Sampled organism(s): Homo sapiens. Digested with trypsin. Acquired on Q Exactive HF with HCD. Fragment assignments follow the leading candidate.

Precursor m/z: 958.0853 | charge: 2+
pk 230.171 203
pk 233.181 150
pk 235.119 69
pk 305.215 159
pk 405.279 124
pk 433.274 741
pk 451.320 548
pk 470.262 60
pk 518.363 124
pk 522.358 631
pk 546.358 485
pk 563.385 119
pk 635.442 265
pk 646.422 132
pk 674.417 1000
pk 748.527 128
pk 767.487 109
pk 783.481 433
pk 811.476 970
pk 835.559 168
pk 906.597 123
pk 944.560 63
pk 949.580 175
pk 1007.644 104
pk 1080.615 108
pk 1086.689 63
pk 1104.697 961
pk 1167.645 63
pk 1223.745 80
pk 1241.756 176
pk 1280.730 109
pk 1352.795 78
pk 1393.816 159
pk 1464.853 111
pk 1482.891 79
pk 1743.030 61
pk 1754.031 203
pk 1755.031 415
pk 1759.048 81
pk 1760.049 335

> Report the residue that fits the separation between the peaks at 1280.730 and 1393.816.
With a residue mass of 113.084, leucine or isoleucine (L/I) matches the gap of 113.086.

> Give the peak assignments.
451.32 (y1 +K(tmtpro)), 522.36 (y2 +A), 635.44 (y3 +I), 748.53 (y4 +L), 835.56 (y5 +S), 906.60 (y6 +A), 1007.64 (y7 +T), 1104.70 (y8 +P), 1241.76 (y9 +H), 1482.89 (y11 +IQ), 433.27 (b1 +(tmtpro)-Q), 546.36 (b2 +I), 674.42 (b3 +Q), 811.48 (b4 +H), 1080.62 (b7 +PTA), 1167.65 (b8 +S), 1280.73 (b9 +L), 1393.82 (b10 +I), 1464.85 (b11 +A), 1086.69 (y8-H2O), 1223.75 (y9-H2O), 1352.80 (y10-NH3), 405.28 (a1), 518.36 (a2), 646.42 (a3), 783.48 (a4), 949.58 (precursor-NH3^2+), 235.12 (internal-HP), 470.26 (internal-PTASL), 305.22 (cleaved tag)

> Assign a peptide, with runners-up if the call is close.
(tmtpro)-QIQHPTASLIAK(tmtpro) (0.99)

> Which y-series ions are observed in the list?
y1, y2, y3, y4, y5, y6, y7, y8, y9 and y11.

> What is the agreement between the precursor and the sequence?
The theoretical m/z is 958.0847, which gives an error of +0.7 ppm.

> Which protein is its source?
T-complex protein 1 subunit zeta (CCT6A, P40227), residues 68 to 79 (shared; other genes: 1).